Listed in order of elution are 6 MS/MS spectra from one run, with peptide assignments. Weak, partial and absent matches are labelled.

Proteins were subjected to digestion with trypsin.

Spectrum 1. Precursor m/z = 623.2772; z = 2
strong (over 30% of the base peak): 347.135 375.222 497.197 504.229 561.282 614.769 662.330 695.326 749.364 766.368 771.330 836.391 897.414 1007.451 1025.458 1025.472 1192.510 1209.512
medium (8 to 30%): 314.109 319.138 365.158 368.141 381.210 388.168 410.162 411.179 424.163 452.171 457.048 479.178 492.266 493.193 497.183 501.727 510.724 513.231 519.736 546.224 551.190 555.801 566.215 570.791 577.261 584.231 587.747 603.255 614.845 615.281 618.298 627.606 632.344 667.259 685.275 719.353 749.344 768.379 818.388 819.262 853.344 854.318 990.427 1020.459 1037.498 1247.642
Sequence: SMQMAGEQYAK isolated at M+2
Est. probability: 0.99
Lower-ranked matches: n/a
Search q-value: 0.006
Order not shown by the fragments: S1-M2, G6-Q8, Y9-K11
Assignments: y9-H2O 1007.451, y8 897.414, y7 766.368, y9-H2O++ 504.229, y6 695.326, y9 1025.472, b3 347.135, y9++ 513.231, y3 381.210, a3 319.138, y7-NH3 749.344

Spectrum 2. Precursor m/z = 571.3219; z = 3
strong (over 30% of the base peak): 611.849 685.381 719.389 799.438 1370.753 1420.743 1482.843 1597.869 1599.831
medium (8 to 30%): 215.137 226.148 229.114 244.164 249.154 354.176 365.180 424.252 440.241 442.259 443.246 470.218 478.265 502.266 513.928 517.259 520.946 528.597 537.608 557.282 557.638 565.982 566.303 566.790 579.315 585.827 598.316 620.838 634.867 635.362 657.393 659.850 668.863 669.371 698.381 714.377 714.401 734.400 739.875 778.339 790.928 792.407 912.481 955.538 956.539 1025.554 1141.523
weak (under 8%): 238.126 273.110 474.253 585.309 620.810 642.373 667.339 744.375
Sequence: IDITINLSKPEKDPK isolated at M+1
Est. probability: 0.45
Lower-ranked matches: n/a
Assignments: y14 1597.869, y13 1482.843, y14++ 799.438, y12++ 685.381, internal PEKD 470.218, b13++ 734.400, internal ITIN 442.259, y14-NH3++ 790.928, y5-H2O 598.316, y2 244.164, b4 443.246, b2 229.114

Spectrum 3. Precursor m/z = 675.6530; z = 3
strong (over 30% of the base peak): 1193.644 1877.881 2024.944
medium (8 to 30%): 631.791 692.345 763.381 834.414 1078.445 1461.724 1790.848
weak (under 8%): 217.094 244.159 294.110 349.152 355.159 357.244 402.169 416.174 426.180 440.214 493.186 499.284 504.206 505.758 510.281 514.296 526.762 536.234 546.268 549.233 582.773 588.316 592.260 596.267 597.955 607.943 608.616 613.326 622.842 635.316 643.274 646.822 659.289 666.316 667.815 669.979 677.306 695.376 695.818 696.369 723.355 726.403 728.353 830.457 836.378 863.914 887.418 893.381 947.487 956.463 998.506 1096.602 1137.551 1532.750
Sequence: no reliable match

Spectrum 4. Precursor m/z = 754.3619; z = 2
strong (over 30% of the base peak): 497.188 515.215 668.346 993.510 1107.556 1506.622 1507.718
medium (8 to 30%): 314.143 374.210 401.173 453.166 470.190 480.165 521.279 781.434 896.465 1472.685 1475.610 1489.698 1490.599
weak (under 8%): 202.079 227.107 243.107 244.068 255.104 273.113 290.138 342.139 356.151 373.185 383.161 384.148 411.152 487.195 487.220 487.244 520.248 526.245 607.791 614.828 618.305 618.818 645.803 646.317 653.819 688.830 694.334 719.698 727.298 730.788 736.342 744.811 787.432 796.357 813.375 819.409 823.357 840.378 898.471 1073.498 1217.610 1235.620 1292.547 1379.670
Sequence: (+57.02)-GSAQNPDIFFQAR
Est. probability: 0.65
Lower-ranked matches: n/a
Assignments: y8 993.510, prec 1507.718, b5 515.215, y9 1107.556, y5 668.346, b4 401.173, y4 521.279, y6 781.434, y3 374.210, y7 896.465, internal AQN 314.143, a5 487.220, y12-NH3++ 688.830, y10++ 618.305, y10 1235.620, y10-H2O 1217.610, b3 273.113, b7 727.298, b4-H2O 383.161, internal QN 243.107, b8 840.378, b4-NH3 384.148, b8-NH3 823.357, y11++ 653.819, b3-H2O 255.104, b2 202.079

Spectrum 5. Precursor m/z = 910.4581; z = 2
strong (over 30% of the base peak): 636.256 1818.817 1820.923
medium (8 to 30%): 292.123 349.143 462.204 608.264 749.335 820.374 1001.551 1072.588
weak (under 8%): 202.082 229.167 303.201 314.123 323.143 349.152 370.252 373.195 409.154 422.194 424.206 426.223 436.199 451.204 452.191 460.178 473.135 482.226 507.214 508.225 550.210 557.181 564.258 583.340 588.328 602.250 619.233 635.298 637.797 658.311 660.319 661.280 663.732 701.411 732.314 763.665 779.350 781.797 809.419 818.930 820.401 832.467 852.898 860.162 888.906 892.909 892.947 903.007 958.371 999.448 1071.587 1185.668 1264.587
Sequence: (+57.02)-GAYTGEIAPAMLVDAGVK
Est. probability: 0.75
Lower-ranked matches: n/a
Assignments: b6 636.256, b8 820.374, b7 749.335, y11 M+1 1072.588, a6 608.264, b3 349.152, y11 1071.587, y7 701.411, y3 303.201, y16-NH3++ 809.419, b5 507.214, y6 588.328, y8 832.467

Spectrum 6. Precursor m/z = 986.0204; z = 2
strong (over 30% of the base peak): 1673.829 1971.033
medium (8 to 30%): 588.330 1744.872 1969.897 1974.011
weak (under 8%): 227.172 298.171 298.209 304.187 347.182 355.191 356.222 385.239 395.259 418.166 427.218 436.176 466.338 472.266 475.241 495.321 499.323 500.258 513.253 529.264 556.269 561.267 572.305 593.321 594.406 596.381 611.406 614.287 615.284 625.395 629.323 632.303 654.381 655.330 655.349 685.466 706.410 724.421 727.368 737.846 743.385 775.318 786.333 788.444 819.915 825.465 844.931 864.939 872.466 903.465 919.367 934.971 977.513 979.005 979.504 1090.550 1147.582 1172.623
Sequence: LLAPVTETGWDTVLQEAK
Est. probability: 0.90
Lower-ranked matches: n/a
Precursor error: -5.0 ppm
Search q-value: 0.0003
Order not shown by the fragments: V5-E7, G9-W10, T12-V13, E16-K18
Assignments: prec 1971.033, y15 1673.829, y16 1744.872, y5 588.330, y8 903.465, y4 475.241, b8 825.465, b7-H2O 706.410, b4 395.259, internal PVTE 427.218, y7 788.444, b3 298.209, prec-NH3++ 977.513, b7 724.421, b2 227.172, y3 347.182, internal PVT 298.171